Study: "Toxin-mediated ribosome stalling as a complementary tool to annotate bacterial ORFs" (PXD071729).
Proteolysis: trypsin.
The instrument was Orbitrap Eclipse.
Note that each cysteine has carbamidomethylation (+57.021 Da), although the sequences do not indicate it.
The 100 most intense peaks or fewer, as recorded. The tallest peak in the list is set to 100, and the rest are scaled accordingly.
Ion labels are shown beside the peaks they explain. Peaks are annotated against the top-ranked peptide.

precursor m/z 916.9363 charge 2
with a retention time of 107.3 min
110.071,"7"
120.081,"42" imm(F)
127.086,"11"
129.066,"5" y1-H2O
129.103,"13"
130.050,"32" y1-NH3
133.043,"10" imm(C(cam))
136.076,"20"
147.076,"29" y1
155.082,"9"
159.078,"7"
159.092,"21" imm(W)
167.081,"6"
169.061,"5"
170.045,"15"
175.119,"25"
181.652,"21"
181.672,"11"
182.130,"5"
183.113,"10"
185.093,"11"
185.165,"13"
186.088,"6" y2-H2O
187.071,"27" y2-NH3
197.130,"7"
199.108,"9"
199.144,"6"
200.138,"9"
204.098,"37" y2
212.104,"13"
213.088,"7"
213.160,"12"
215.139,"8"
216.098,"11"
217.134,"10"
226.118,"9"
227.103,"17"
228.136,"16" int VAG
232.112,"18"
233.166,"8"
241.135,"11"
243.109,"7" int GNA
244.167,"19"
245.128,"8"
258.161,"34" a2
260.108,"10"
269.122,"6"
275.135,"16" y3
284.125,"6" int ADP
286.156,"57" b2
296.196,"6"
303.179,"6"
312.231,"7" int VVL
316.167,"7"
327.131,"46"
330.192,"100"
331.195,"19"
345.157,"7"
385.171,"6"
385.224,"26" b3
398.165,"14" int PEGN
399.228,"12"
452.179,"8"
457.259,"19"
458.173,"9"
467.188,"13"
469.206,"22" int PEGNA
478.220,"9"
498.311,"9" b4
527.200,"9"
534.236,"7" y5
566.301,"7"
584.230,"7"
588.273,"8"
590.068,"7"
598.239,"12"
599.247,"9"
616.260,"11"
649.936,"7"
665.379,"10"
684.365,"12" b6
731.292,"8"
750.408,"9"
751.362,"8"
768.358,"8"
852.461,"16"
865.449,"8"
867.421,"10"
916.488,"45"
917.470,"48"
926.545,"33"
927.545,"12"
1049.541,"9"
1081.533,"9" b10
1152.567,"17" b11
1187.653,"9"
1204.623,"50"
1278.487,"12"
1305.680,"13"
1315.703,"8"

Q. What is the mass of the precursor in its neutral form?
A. A neutral mass of 1831.858 Da follows from (m/z − 1.00728) × 2.

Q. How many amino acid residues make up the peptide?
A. A total of 17 residues.

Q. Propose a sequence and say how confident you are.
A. WVVLADPEGNAFCVAGQ
Conf.: 0.99

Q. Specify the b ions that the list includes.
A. b2, b3, b4, b6, b10 and b11.

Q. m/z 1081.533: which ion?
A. Peak m/z 1081.533 -> b10: the first 10 residues (WVVLADPEGN), charge 1+.

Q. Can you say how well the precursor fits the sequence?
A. The expected m/z is 916.9354, making the error +0.9 ppm.